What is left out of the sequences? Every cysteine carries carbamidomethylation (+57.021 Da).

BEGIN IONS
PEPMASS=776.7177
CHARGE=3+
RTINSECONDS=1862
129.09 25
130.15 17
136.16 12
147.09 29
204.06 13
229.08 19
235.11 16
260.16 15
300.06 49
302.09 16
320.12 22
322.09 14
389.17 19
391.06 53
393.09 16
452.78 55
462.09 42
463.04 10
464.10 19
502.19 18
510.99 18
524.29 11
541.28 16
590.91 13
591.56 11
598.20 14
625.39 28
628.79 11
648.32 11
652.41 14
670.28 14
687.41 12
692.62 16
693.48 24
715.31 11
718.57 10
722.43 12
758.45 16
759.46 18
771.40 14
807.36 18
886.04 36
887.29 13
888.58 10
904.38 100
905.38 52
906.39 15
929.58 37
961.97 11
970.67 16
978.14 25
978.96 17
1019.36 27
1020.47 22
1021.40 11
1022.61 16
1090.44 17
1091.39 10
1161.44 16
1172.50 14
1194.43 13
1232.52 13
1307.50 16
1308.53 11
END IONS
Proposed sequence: YSHYNERDEIPHNDIALLK via the M+1 peak (prob. 0.90)
Mods: none | Chemical formula: C103H155N29O33 | Organism: Homo sapiens | Observed mass: 2327.131 Da (M+1 peak) | Order not fixed by the main ion series: Y1-H3, Y4-E9, N13-D14
Peak labels:
129.09: y1-H2O
136.16: Y immonium
147.09: y1
260.16: y2
462.09: y8(2+)
510.99: y9(2+)
598.20: b9(2+)
628.79: b15(3+)
648.32: b5-NH3
771.40: b12(2+)
886.04: b14(2+)
970.67: y16(2+)
978.14: b16(2+)
1194.43: b9
1307.50: b10
1308.53: b10 isotope

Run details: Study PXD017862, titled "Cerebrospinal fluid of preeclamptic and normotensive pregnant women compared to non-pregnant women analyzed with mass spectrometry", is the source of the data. The sample originates from Homo sapiens. Sample details: material: cerebrospinal fluid; clinical group: non-pregnant. For digestion, trypsin was used. Acquired on Orbitrap Fusion Lumos with HCD. The fragment scans are low resolution (about ±0.5 m/z).